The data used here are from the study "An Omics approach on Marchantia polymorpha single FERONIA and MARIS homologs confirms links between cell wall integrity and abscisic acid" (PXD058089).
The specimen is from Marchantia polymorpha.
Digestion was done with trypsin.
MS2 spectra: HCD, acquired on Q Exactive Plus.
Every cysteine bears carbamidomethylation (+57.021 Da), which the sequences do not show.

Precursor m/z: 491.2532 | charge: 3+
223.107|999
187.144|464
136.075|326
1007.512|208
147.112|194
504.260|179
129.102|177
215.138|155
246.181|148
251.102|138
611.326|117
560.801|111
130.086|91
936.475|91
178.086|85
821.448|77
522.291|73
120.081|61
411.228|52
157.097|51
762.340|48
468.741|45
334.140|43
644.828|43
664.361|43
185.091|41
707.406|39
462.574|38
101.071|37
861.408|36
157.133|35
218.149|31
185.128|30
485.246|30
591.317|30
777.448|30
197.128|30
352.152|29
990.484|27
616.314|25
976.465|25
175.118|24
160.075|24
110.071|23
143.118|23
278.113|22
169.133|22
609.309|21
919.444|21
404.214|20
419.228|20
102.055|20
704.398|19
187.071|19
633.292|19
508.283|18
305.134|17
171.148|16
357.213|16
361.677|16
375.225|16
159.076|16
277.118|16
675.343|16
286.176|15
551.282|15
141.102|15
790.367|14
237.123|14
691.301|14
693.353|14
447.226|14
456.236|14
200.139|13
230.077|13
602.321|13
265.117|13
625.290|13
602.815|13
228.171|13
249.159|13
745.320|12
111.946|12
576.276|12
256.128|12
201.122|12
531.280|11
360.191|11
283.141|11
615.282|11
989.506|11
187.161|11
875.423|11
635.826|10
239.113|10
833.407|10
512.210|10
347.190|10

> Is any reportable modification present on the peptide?
No, nothing to report.

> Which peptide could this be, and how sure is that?
SYTLADNGKFEVK
ID confidence: 0.99
Other possibilities: -

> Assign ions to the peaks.
a2 at 223.107; TL-28 internal at 187.144; imm Y at 136.075; y9 at 1007.512; y1 at 147.112; y9(2+) at 504.260; y1-18 at 129.102; TL internal at 215.138; y2 at 246.181; b2 at 251.102; y11(2+) at 611.326; y10(2+) at 560.801; y1-17 at 130.086; y8 at 936.475; y7 at 821.448; y4 at 522.291; imm F at 120.081; y7(2+) at 411.228; y8(2+) at 468.741; b3-18 at 334.140; y6 at 707.406; LA-28 internal at 157.133; LA internal at 185.128; precursor-18(3+) at 485.246; TL-18 internal at 197.128; b3 at 352.152; y9-17 at 990.484; y8-17 at 919.444; imm E at 102.055; AD internal at 187.071; b6-18 at 633.292; y3-18 at 357.213; y3 at 375.225; AD-28 internal at 159.076; FE internal at 277.118; TLA internal at 286.176; YT-28 internal at 237.123; b4-18 at 447.226; DN internal at 230.077; y11-18(2+) at 602.321; YT internal at 265.117; y11-17(2+) at 602.815; y2-18 at 228.171; y9-18 at 989.506
Likely co-fragmented peptide: SPASDTHIIFGEAK (3+), giving b2 at 185.091; y2 at 218.149; b3 at 256.128; y3 at 347.190; y4 at 404.214; y5 at 551.282; y6 at 664.361; y7 at 777.448